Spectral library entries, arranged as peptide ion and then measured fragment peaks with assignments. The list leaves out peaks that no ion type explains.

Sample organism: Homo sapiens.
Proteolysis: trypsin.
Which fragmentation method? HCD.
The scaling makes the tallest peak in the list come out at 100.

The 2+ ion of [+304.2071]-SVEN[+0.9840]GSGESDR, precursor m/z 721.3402
145.060   3 GS internal
157.108   2 y1-18
158.092   11 y1-17
159.076   2 GE-28 internal
175.119   42 y1
187.071   5 GE internal
203.066   3 SD internal
256.093   2 SGE-18 internal
273.119   4 y2-17
274.103   3 SGE internal
290.146   3 y2
305.214   3 whole tag
360.151   5 y3-17
377.177   11 y3
392.246   8 b1
491.313   5 b2
563.241   3 y5
620.356   12 b3
650.272   2 y6
689.282   6 y7-18
690.265   5 y7-17
707.293   100 y7
712.333   3 precursor-18^2+
735.383   21 b4
792.406   4 b5
804.309   7 y8-18
805.295   3 y8-17
822.319   20 y8
951.365   4 y9
1050.431   5 y10
1065.498   4 b8
1267.559   6 b10
ID confidence: 99%

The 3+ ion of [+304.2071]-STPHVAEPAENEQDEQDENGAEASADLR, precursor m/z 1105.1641
158.092   6 y1-17
169.097   10 PA internal
175.119   27 y1
201.087   6 AE internal
207.124   6 PH-28 internal
235.118   13 PH internal
274.103   6 SAD internal
288.202   100 y2
298.139   9 AEP internal
364.206   78 b4^2+
392.245   9 b1
412.182   7 PAEN internal
413.740   33 b5^2+
449.258   23 b6^2+
475.282   17 b2-18
493.293   66 b2
513.779   56 b7^2+
541.223   8 PAENE internal
561.297   12 y5
597.823   10 b9^2+
632.334   19 y6
662.344   8 b10^2+
699.409   14 a4
719.368   7 b11^2+
727.403   49 b4
761.375   9 y7
783.888   14 b12^2+
798.477   14 a5
826.472   27 b5
832.413   7 y8
871.427   6 y9-18
889.434   86 y9
897.508   21 b6
905.430   15 b14^2+
969.949   7 b15^2+
986.452   6 y10-17
998.554   7 a7
1026.551   50 b7
1033.980   6 b16^2+
1091.492   8 b17^2+
1115.495   6 y11-17
1487.619   6 y14-17
ID confidence: 90%

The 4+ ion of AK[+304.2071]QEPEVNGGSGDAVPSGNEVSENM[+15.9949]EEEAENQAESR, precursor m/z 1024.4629
172.071   9 NG internal
175.119   26 y1
185.092   9 PS internal
199.107   17 EP-28 internal
227.102   38 EP internal
244.092   13 NE internal
258.108   8 QE internal
262.150   49 y2
305.213   13 whole tag
326.171   16 PEV internal
356.156   23 PSGN internal
391.193   23 y3
440.213   8 PEVN internal
462.229   33 y4
485.198   43 PSGNE internal
504.345   51 b2
543.808   13 b7^2+
584.266   21 PSGNEV internal
590.286   17 y5
632.403   25 b3
704.329   42 y6
733.451   15 a4
761.445   100 b4
822.909   11 b14^2+
833.372   40 y7
872.444   14 b15^2+
904.410   42 y8
987.538   19 b6
1033.451   33 y9
1086.608   25 b7
1162.495   23 y10
1200.650   11 b8
1273.526   10 y11-18
1291.534   17 y11
1552.615   8 y13
1704.691   11 y15-64
1705.693   16 y15-64 iso1
1743.880   14 b15
1744.882   20 b15 iso1
1768.688   12 y15
1769.687   15 y15 iso1
ID confidence: 99%